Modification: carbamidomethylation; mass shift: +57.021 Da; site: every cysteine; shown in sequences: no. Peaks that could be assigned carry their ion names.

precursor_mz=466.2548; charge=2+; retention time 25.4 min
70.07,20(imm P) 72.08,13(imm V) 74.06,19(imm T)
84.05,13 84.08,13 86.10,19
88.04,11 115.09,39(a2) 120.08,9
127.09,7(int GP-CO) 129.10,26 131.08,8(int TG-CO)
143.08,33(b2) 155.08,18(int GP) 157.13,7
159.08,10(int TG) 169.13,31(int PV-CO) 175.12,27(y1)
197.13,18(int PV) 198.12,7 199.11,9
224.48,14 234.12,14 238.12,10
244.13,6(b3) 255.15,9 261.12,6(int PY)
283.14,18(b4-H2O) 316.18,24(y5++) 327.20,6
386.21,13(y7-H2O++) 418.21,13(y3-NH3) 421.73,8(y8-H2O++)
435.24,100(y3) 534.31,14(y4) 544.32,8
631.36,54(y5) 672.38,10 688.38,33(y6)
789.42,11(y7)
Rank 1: AATGPVPYR
Chance of being right: 99%
Calculated monoisotopic mass: 930.4923 Da | Precursor error: +2.9 ppm | Intensity explained: 75% | From protein: Cobaltochelatase subunit CobN (cobN, A0ABY6I545) | Position in protein: 31-39 | Residues whose order the peaks leave open: P7-Y8

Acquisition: Taxonomy: Streptomyces peucetius subsp. caesius. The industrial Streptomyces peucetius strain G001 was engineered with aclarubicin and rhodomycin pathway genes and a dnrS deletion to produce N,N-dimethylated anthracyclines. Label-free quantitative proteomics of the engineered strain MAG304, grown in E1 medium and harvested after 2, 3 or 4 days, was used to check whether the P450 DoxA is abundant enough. Proteins were proteolysed with trypsin. Instrument = Q Exactive HF; fragmentation = HCD.